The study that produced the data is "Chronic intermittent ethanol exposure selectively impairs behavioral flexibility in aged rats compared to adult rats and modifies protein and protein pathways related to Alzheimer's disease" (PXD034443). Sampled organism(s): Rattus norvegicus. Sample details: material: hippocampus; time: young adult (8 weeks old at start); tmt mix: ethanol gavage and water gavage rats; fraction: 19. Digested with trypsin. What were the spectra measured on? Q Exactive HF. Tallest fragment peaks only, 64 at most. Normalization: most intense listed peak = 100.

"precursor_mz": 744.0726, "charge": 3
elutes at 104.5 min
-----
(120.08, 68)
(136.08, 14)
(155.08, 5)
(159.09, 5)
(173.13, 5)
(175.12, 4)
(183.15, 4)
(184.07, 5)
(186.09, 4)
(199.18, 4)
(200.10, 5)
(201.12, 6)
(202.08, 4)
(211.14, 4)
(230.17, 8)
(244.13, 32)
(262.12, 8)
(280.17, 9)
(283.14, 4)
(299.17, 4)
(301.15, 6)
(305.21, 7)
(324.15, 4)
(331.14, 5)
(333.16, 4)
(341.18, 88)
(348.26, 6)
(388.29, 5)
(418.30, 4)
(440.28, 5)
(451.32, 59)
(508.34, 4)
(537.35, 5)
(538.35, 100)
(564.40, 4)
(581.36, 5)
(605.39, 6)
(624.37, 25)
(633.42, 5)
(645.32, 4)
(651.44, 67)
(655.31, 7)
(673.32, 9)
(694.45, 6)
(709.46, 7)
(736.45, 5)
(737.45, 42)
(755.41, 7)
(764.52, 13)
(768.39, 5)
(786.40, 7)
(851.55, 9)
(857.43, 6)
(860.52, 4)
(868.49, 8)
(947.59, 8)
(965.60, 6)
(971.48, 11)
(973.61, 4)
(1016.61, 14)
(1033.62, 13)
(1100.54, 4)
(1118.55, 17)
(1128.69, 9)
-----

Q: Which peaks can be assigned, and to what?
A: 538.35 y2, 120.08 imm. F, 651.44 y3, 451.32 y1, 1118.55 b12, 764.52 y4, 971.48 b11, 673.32 b8, 851.55 y5, 947.59 y6-H2O, 262.12 internal-NF, 786.40 b9, 305.21 tag ion, 655.31 b8-H2O, 965.60 y6, 201.12 internal-SL, 857.43 b10, 301.15 b4, 768.39 b9-H2O, 200.10 b3, 184.07 internal-NS-H2O, 173.13 internal-SL-CO, 633.42 y3-H2O, 202.08 internal-NS, 299.17 internal-LAN, 1100.54 b12-H2O, 645.32 a8, 283.14 b4-H2O, 333.16 internal-ANF, 186.09 internal-AN

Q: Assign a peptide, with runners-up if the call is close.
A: {"AGATSEGVLANFFNSLLSK(+304.21)": 0.99}

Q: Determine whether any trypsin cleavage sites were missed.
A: Count: 0.

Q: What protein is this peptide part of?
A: Cytoplasmic dynein 1 light intermediate chain 1 (Dync1li1, Q9QXU8), residues 436 to 454.